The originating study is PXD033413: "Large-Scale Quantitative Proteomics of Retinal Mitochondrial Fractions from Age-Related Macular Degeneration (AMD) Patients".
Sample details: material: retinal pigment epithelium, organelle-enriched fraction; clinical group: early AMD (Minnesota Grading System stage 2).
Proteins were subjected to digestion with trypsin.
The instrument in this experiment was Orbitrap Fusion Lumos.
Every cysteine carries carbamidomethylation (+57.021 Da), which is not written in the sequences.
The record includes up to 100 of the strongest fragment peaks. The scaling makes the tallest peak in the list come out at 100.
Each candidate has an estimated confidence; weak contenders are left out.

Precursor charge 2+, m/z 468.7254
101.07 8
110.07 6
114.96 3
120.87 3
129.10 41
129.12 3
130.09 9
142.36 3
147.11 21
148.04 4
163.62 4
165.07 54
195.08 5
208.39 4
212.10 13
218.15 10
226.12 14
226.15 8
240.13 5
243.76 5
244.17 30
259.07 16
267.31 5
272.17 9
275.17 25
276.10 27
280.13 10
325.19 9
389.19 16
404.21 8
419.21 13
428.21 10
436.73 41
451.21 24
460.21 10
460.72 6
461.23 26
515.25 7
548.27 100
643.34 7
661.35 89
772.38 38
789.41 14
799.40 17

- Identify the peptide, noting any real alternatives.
  M[+15.9949]QLSGEGAK
Probability correct: 99%
Competing matches: none close

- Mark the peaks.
  147.11 y1
218.15 y2
275.17 y3
404.21 y4
461.23 y5
548.27 y6
661.35 y7
789.41 y8
276.10 b2
389.19 b3
129.10 y1-H2O
130.09 y1-NH3
643.34 y7-H2O
772.38 y8-NH3
212.10 b2-CH4SO
259.07 b2-NH3
325.19 b3-CH4SO
436.73 prec-CH4SO++
460.21 prec-NH3++
101.07 imm Q